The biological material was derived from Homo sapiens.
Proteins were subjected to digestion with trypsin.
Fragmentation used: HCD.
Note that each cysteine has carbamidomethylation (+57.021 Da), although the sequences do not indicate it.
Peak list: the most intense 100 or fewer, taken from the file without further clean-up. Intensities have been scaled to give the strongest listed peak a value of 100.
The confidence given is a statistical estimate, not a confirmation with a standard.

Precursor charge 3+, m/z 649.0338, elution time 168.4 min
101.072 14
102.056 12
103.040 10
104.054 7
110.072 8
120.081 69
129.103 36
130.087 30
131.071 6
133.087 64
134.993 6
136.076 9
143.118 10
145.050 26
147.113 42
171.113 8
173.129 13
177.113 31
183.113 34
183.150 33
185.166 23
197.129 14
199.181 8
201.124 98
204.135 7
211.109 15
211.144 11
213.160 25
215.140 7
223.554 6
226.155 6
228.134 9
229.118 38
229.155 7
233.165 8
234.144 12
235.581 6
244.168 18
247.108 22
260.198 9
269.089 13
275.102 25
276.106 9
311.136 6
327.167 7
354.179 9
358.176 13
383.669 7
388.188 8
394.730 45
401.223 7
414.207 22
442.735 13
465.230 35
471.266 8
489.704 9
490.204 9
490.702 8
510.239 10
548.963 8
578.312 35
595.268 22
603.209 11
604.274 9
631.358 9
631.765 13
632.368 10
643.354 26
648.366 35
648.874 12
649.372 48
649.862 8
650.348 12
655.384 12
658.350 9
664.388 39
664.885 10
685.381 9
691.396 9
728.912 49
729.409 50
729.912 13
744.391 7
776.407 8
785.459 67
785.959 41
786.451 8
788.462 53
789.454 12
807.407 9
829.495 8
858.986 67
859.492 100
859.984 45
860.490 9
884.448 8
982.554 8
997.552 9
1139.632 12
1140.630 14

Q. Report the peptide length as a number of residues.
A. It contains 18 residues.

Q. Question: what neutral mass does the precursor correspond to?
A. Neutral mass = 3 × (m/z − 1.00728) = 1944.080 Da.

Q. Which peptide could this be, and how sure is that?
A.
1. EVFLEQRLAAPLLGSSSK - very strong, 99%

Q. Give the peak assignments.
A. 101.072 -> Q immonium; 102.056 -> a1+; 120.081 -> F immonium; 129.103 -> y1-H2O+; 130.087 -> y1-NH3+; 143.118 -> internal LG-CO; 147.113 -> y1+; 171.113 -> internal LG; 183.150 -> internal PL-CO; 201.124 -> a2+; 211.109 -> b2-H2O+; 211.144 -> internal PL; 229.118 -> b2+; 234.144 -> y2+; 358.176 -> b3-H2O+; 394.730 -> y8++; 414.207 -> internal EQR; 442.735 -> b7-H2O++; 465.230 -> y5+; 471.266 -> b4-H2O+; 578.312 -> y6+; 643.354 -> prec-NH3+++; 655.384 -> y13-H2O++; 664.388 -> y13++; 664.885 -> y13++ iso1; 691.396 -> y7+; 728.912 -> y14++; 729.409 -> y14++ iso1; 729.912 -> y14++ iso2; 785.459 -> y15++; 785.959 -> y15++ iso1; 788.462 -> y8+; 858.986 -> y16++; 859.492 -> y9+; 860.490 -> y9+ iso1; 884.448 -> b7-H2O+; 997.552 -> b8-H2O+; 1139.632 -> b10-H2O+; 1140.630 -> b10-H2O+ iso1